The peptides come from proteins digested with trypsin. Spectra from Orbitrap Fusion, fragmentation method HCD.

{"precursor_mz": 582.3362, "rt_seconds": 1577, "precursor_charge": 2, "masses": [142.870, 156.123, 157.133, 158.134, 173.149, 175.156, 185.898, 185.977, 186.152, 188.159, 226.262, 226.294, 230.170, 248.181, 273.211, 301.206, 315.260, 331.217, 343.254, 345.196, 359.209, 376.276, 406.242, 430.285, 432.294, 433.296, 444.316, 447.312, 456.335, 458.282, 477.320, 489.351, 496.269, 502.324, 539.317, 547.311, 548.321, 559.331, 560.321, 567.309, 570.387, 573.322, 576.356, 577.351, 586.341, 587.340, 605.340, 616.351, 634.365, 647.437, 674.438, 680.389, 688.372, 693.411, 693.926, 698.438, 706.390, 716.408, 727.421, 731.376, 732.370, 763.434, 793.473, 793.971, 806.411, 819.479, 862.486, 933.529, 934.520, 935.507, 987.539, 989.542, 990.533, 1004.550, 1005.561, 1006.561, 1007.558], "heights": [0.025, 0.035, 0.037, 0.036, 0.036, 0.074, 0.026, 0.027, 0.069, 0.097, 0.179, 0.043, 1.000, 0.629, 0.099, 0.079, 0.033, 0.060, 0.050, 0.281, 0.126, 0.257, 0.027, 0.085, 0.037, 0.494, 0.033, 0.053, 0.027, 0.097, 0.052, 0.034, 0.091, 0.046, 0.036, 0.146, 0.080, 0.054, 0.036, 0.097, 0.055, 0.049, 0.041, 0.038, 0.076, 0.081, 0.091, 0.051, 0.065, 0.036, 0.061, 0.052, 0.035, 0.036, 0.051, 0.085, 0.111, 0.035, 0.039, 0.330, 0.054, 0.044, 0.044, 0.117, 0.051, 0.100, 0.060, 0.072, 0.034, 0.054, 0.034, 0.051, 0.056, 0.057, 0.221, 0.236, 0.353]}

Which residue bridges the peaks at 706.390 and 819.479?
The interval measures 113.089 and matches leucine or isoleucine (L/I), residue mass 113.084.

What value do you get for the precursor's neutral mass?
1162.658 Da, from (m/z − 1.00728) × 2.

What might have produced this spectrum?
(+229.16)-DLTGN(+0.98)GK(+229.16) 0.99

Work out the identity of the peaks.
230.170 intact tag | 345.196 b1 | 376.276 y1 | 430.285 a2 | 433.296 y2 | 458.282 b2 | 548.321 y3 | 559.331 b3 | 573.322 precursor-H2O 2+ | 605.340 y4 | 616.351 b4 | 688.372 y5-H2O | 706.390 y5 | 731.376 b5 | 819.479 y6

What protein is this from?
MHC class I polypeptide-related sequence A (MICA, Q29983), residues 88 to 94.

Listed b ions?
b1, b2, b3, b4 and b5.